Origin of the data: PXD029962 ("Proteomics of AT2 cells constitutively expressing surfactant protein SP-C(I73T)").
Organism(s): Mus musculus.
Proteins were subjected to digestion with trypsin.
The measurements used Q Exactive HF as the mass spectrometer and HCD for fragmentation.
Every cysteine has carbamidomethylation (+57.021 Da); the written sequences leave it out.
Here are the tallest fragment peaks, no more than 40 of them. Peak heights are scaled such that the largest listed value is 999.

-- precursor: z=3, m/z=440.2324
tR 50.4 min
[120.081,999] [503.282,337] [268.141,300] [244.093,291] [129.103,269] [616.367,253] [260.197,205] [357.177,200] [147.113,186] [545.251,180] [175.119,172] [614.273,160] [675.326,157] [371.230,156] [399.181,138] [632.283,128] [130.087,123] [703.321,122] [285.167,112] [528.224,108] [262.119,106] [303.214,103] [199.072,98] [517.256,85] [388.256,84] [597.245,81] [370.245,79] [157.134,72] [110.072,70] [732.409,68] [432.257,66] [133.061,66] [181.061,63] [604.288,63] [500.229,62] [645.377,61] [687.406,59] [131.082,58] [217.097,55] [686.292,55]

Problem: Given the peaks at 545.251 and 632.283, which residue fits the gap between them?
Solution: The difference is 87.032, which corresponds to serine (S), residue mass 87.032.

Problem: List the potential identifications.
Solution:
- QRMESALDQLK [0.99]

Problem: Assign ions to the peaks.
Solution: 503.28 [y4]; 268.14 [b2-NH3]; 244.09 [int(DQ)]; 129.10 [y1-H2O]; 616.37 [y5]; 260.20 [y2]; 357.18 [int(LDQ)]; 147.11 [y1]; 545.25 [b4]; 614.27 [b5-H2O]; 675.33 [a6]; 371.23 [y3-NH3]; 399.18 [b3-NH3]; 632.28 [b5]; 130.09 [y1-NH3]; 703.32 [b6]; 285.17 [b2]; 528.22 [b4-NH3]; 517.26 [a4]; 388.26 [y3]; 370.25 [y3-H2O]; 604.29 [a5]; 687.41 [y6]; 686.29 [b6-NH3]